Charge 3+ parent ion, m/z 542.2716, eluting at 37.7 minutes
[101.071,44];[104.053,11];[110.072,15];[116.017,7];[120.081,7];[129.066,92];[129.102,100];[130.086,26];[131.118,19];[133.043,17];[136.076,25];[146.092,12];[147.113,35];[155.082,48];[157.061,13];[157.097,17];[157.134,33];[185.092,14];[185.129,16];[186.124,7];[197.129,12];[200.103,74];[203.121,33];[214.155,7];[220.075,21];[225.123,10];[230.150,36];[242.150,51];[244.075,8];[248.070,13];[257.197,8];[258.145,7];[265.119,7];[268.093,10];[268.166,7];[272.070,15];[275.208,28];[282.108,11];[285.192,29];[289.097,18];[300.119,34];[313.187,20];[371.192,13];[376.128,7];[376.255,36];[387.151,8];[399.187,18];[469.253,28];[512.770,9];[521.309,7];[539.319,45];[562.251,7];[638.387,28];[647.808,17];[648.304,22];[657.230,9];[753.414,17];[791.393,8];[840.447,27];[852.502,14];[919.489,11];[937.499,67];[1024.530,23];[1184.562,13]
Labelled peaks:
147.113,y_1
275.208,y_2
376.255,y_3
539.319,y_4
638.387,y_5
753.414,y_6
840.447,y_7
937.499,y_8
469.253,y_8++
1024.530,y_9
512.770,y_9++
1184.562,y_10
129.066,b_2
200.103,b_3
313.187,b_4
129.102,y_1-H2O
130.086,y_1-NH3
257.197,y_2-H2O
521.309,y_4-H2O
919.489,y_8-H2O
647.808,y_11-H2O++
648.304,y_11-NH3++
101.071,a_2
285.192,a_4
157.097,int SP-CO
157.134,int AL-CO
185.092,int SP
185.129,int AL
214.155,int LQ-CO
220.075,int C[Carbamidomethyl]S-CO
230.150,int TK
242.150,int LQ
248.070,int C[Carbamidomethyl]S
265.119,int YT
282.108,int PSD-H2O
289.097,int QC[Carbamidomethyl]
300.119,int PSD
376.128,int QC[Carbamidomethyl]S
387.151,int SPSD
399.187,int PSDV
562.251,int PSDVY
133.043,imm(C(cam))
136.076,imm(Y)
Top candidate: AGALQC[Carbamidomethyl]SPSDVYTKK
Chance of being right: 0.99
Mods: carbamidomethylation on C6 | Formula: C69H113N19O24S | Calculated mass: 1623.7927 Da | Precursor error: +0.2 ppm | Organism: Mus musculus | Residues the ladder does not order: A1-G2

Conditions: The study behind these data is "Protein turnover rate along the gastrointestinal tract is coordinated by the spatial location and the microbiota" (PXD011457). Sample from Mus musculus. Experimental condition: fraction: SAX fraction pH 11. Protease for the digest: trypsin. Which fragmentation method? HCD.